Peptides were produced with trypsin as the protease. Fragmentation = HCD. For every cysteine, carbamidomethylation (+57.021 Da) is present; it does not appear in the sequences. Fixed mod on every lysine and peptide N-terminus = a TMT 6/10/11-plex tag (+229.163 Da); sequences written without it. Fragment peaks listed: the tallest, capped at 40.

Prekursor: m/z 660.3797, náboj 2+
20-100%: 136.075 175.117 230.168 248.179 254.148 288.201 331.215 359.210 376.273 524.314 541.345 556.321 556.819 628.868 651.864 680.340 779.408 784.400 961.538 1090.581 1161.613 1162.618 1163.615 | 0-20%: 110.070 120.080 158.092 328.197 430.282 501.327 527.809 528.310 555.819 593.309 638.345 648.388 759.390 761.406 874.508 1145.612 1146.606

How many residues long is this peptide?
A total of 10 residues.

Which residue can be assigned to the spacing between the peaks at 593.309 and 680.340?
Difference 87.031, in line with serine (S) (residue mass 87.032).

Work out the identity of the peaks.
175.117	y(1)+ +R
288.201	y(2)+ +L
541.345	y(5)+ +PVG
874.508	y(8)+ +FSV
961.538	y(9)+ +S
359.210	b(1)+ +E
593.309	b(3)+ +SF
680.340	b(4)+ +S
779.408	b(5)+ +V
158.092	y(1)-NH3+
328.197	y(3)-NH3+
524.314	y(5)-NH3+
331.215	a(1)+
651.864	parent-NH3++
254.148	int PVG
120.080	imm. F
230.168	tag ion

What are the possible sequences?
ESFSVPVGLR (99%)